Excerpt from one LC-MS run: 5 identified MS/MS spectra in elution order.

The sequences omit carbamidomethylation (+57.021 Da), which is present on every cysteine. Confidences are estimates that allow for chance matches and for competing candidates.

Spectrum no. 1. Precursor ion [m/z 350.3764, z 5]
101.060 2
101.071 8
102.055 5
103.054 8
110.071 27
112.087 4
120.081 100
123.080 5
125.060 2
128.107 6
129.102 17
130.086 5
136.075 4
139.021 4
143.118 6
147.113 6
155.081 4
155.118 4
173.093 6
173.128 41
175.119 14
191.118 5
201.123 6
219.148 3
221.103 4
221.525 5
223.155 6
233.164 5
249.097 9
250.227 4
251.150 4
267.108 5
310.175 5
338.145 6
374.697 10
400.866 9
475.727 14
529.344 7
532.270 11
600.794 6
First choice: TVFAEHISDECKRR
Conf.: near certain
Peak annotations: {"imm. E": 102.055, "imm. H": 110.071, "imm. R-NH3": 112.087, "imm. F": 120.081, "a2": 173.128, "y1": 175.119, "b2": 201.123, "internal HI-CO": 223.155, "internal EH-H2O": 249.097, "internal HI": 251.150, "internal EH": 267.108, "y4++": 310.175, "internal AEH": 338.145, "y5++": 374.697, "y9+++": 400.866, "y7++": 475.727, "y8++": 532.270, "y9++": 600.794}

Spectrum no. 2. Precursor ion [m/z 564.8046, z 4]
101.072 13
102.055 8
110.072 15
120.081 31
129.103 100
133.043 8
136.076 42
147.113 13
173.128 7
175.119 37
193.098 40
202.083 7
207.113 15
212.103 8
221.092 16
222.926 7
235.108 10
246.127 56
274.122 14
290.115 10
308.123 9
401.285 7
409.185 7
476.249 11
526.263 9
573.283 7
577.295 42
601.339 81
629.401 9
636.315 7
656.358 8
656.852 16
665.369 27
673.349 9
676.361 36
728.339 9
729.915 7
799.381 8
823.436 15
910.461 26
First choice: CIKPNDAKQPGRFDEVLIR
Conf.: very likely
Peak annotations: {"imm. Q": 101.072, "imm. E": 102.055, "imm. F": 120.081, "a1": 133.043, "y1": 175.119, "b3-NH3++": 193.098, "internal PN": 212.103, "a2": 246.127, "b2": 274.122, "y3": 401.285, "internal PNDAK": 526.263, "internal PGRFD": 573.283, "y10++": 601.339, "y5": 629.401, "y11-H2O++": 656.358, "y11-NH3++": 656.852, "y11++": 665.369, "b6": 728.339, "b7": 799.381}

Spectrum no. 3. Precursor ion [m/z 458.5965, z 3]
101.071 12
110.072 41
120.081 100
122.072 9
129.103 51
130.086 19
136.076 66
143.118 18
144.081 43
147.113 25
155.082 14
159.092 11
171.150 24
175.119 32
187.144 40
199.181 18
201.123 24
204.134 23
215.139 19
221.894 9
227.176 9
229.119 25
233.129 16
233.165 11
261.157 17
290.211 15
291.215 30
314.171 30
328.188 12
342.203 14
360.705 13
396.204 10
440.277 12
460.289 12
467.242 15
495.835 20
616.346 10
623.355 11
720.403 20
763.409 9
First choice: [Carbamyl]-VVDLLAPYAKGGK
Conf.: near certain
Peak annotations: {"y1-H2O": 129.103, "y1-NH3": 130.086, "imm. Y": 136.076, "y1": 147.113, "y2": 204.134, "y3": 261.157, "internal VDL": 328.188, "internal DLL": 342.203, "y7++": 360.705, "y5": 460.289, "y12++": 616.346, "y6": 623.355, "y7": 720.403}

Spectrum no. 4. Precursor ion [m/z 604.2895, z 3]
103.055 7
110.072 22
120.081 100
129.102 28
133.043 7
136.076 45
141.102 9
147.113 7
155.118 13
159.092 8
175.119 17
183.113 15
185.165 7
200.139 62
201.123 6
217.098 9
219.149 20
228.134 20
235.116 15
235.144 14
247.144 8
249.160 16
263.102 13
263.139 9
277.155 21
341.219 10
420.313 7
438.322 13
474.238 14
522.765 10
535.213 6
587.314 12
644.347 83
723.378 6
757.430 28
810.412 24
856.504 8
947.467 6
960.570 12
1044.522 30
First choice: FDTGNLCM[Oxidation]VIGGANLGR
Conf.: very likely
Peak annotations: {"imm. F": 120.081, "imm. C(cam)": 133.043, "y1": 175.119, "b2": 263.102, "b5": 535.213, "y7": 644.347, "y8": 757.430, "y9": 856.504}
Likely co-fragmented peptide: NLLYVYPHSLNFSSR, charge 3, m/z 603.98; its peaks: b2 228.134, b3 341.219, y6 723.378, y7 810.412, y8 947.467, y9 1044.522

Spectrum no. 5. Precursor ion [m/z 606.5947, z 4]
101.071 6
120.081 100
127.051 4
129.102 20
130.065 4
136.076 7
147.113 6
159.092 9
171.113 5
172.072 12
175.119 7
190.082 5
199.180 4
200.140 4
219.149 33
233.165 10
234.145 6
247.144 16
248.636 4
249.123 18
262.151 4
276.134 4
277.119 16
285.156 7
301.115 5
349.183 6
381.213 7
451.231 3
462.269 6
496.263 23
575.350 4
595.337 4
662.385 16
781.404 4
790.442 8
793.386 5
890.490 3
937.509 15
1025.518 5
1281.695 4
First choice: VFIGNLNTALVKKSDVETIFSK
Conf.: very likely
Peak annotations: {"imm. F": 120.081, "y1-H2O": 129.102, "y1": 147.113, "internal IG": 171.113, "internal GN": 172.072, "a2": 219.149, "y2": 234.145, "b2": 247.144, "internal IGN": 285.156, "y3": 381.213, "y16++": 890.490, "y9": 1025.518, "y11": 1281.695}

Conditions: Material from Homo sapiens was analysed. Enzyme: trypsin. Spectra were acquired by HCD fragmentation.